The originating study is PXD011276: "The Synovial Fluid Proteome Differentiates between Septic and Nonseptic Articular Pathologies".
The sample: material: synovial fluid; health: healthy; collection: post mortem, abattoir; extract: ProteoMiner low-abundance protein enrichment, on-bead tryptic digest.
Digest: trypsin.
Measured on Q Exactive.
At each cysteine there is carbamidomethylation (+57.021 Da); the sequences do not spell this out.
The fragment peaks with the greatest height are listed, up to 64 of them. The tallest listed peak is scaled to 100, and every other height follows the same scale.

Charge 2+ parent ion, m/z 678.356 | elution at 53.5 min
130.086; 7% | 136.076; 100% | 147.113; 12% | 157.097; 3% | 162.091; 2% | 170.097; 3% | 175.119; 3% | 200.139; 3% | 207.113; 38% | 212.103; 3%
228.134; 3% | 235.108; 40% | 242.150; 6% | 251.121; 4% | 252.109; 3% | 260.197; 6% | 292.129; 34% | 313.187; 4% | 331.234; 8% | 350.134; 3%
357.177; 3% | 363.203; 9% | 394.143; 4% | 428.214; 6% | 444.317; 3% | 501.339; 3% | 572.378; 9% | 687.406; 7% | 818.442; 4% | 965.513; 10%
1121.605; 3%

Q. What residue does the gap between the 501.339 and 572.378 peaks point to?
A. Peak-to-peak difference 71.039; matches alanine (A), residue mass 71.037.

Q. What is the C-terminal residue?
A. Lysine, symbol K.

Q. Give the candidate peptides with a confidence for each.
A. YAGVFMDAGLALK
Confidence: high

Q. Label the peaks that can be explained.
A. 130.086 y1-NH3, 136.076 imm. Y, 147.113 y1, 157.097 int. GV, 207.113 a2, 228.134 int. AGV, 235.108 b2, 242.150 int. AGL, 260.197 y2, 292.129 b3, 313.187 int. AGLA, 331.234 y3, 357.177 int. DAGL, 394.143 int. FMD, 444.317 y4, 501.339 y5, 572.378 y6, 687.406 y7, 818.442 y8, 965.513 y9, 1121.605 y11

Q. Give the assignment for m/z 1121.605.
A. The peak at m/z 1121.605 is the ion y11, which here means the last 11 residues (GVFMDAGLALK), charge 1+.

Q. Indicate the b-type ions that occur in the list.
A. b2 and b3.